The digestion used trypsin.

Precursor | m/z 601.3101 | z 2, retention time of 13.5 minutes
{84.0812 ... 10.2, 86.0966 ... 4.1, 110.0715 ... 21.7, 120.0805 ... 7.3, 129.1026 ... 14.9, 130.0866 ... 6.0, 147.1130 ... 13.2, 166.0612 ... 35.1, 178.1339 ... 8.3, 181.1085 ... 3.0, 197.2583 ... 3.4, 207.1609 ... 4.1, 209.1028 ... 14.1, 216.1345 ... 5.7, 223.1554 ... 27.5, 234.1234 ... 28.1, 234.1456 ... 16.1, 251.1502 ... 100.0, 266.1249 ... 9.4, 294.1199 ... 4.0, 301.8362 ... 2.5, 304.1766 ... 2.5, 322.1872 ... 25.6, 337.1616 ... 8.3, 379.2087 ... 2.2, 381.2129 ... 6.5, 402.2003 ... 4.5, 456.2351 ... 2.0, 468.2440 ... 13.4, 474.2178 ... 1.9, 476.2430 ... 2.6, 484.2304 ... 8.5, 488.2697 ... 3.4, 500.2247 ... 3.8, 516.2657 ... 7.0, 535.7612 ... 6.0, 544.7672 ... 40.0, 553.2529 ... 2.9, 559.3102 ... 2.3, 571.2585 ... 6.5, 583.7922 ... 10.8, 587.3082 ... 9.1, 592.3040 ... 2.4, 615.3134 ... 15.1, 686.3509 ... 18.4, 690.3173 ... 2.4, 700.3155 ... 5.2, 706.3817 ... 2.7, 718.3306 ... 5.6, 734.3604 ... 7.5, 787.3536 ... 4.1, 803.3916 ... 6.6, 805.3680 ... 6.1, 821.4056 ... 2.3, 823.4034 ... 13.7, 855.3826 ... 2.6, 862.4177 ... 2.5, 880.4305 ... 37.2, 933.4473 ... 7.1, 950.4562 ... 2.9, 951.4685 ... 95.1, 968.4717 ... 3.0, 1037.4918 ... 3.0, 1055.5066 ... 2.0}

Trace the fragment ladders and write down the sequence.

The precursor sits at m/z 601.3101 with charge 2+, so the neutral mass is 1200.606 Da.

Reading from the C-terminal end, the y series starts at water plus a proton (19.018):
y1 147.1130: +128.0952 = K
y2 234.1456: +87.0326 = S
y3 381.2129: +147.0673 = F
y4 468.2440: +87.0311 = S
y5 615.3134: +147.0694 = F
y6 686.3509: +71.0375 = A
y7 823.4034: +137.0525 = H
y8 880.4305: +57.0271 = G
y9 951.4685: +71.0380 = A
Last y -> MH+ (whole peptide): 250.14 = maybe H + L/I; order not shown

b ladder, starting at 1.007 for a proton, read from the N-terminus:
b2 251.1502: +250.1429 = maybe H + L/I; order not shown
b3 322.1872: +71.0370 = A
b4 379.2087: +57.0215 = G
b5 516.2657: +137.0570 = H
b6 587.3082: +71.0425 = A
b8 821.4056: +234.0974 = maybe A + Y, or F + S, or H + P; order not shown
b9 968.4717: +147.0661 = F
b10 1055.5066: +87.0349 = S
Final b -> MH+ less water: 128.10 = K

Partial sequence: [gap 250.1429]AGHAFSFSK.

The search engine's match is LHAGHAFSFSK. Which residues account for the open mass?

The gap of 250.1429 is LH, calculated 250.143.
The peptide's calculated mass is 1200.604 Da.

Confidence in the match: very strong, 99%
Fragment assignments: 147.1130 = y1, 234.1456 = y2, 381.2129 = y3, 468.2440 = y4, 615.3134 = y5, 686.3509 = y6, 823.4034 = y7, 880.4305 = y8, 951.4685 = y9, 544.7672 = y10++, 251.1502 = b2, 322.1872 = b3, 379.2087 = b4, 516.2657 = b5, 587.3082 = b6, 821.4056 = b8, 968.4717 = b9, 1055.5066 = b10, 129.1026 = y1-H2O, 130.0866 = y1-NH3, 216.1345 = y2-H2O, 862.4177 = y8-H2O, 535.7612 = y10-H2O++, 304.1766 = b3-H2O, 803.3916 = b8-H2O, 402.2003 = b8-H2O++, 950.4562 = b9-H2O, 1037.4918 = b10-H2O, 223.1554 = a2, 488.2697 = a5, 559.3102 = a6, 592.3040 = prec-H2O++, 181.1085 = int. HA-CO, 209.1028 = int. HA, 266.1249 = int. HAG, 337.1616 = int. AGHA, 84.0812 = imm. K-NH3, 86.0966 = imm. L/I, 110.0715 = imm. H, 120.0805 = imm. F